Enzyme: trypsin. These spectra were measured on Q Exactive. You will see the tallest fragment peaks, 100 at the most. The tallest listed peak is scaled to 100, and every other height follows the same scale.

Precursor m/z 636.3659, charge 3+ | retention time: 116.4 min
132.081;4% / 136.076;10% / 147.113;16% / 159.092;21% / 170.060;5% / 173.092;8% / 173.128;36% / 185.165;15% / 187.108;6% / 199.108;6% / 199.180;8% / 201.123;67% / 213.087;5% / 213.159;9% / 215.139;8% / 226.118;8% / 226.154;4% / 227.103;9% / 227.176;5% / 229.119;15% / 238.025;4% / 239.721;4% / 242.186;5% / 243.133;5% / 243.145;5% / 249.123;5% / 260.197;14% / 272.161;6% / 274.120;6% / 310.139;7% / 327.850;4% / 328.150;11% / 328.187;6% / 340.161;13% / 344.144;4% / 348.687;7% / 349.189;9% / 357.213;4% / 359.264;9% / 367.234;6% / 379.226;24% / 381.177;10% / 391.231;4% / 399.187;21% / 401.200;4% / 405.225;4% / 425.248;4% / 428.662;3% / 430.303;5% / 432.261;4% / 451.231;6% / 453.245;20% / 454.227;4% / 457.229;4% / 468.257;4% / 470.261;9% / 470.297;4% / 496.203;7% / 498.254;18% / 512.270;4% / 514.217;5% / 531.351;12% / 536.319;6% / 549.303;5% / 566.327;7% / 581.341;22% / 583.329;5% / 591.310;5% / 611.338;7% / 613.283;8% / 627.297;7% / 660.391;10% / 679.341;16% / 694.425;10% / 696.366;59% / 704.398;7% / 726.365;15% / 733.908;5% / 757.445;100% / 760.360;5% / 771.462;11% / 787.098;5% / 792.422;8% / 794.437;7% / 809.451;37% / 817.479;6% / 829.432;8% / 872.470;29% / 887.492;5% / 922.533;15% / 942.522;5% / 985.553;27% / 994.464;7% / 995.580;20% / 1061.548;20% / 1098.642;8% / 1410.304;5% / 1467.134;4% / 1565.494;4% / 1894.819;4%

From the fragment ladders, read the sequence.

With m/z 636.3659 and charge 3+, the precursor has a neutral mass of 1906.076 Da.

Stepping through the y ions from the C-terminus, beginning from water plus a proton (19.018):
y1 147.113: +128.095 = K
y2 260.197: +113.084 = L/I
y3 359.264: +99.067 = V
y4 430.303: +71.039 = A
y5 531.351: +101.048 = T
y6 660.391: +129.040 = E
y7 757.445: +97.054 = P
y8 872.470: +115.025 = D
y9 985.553: +113.083 = L/I
y10 1098.642: +113.089 = L/I
Final y -> MH+: 808.44 = a stretch that the mass alone does not identify

b series from the N-terminal end, starting value H+ (1.007):
b2 229.119: +228.112 = possibly D + L/I, or E + V, or M + P
b3 357.213: +128.094 = K
b ion 696.366: +339.153 = a stretch that the mass alone does not identify
b ion 809.451: +113.085 = L/I
b ion 922.533: +113.082 = L/I

The steps fix (228.112 Da)K(339.153 Da)LLLDPETAVLK, where a mass stands for residues that they leave open. Leu and Ile weigh the same, so both are written L.

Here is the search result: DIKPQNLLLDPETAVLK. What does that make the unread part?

228.112 = DI (calculated 228.111)
339.153 = PQN (calculated 339.154)
The whole peptide comes to 1906.078 Da, against 1906.076 measured.

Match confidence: high, 99%
Peak annotations:
147.113	y1
173.092	internal-TA
185.165	internal-VL-CO
199.108	internal-PE-CO
199.180	internal-LL-CO
201.123	a2
213.087	internal-DP
213.159	internal-VL
226.118	internal-PQ
226.154	internal-KP
227.103	internal-PE
227.176	internal-LL
229.119	b2
242.186	y2-H2O
260.197	y2
272.161	internal-TAV
310.139	internal-PET-H2O
328.150	internal-PET
340.161	internal-PQN
348.687	b6++
357.213	b3
359.264	y3
379.226	y7++
399.187	internal-PETA
401.200	internal-ETAV
405.225	b7++
430.303	y4
453.245	internal-PQNL
468.257	internal-KPQN
498.254	internal-PETAV
531.351	y5
566.327	internal-PQNLL
611.338	internal-PETAVL
660.391	y6
679.341	b6-NH3
696.366	b6
757.445	y7
792.422	b7-NH3
809.451	b7
872.470	y8
922.533	b8
985.553	y9
1098.642	y10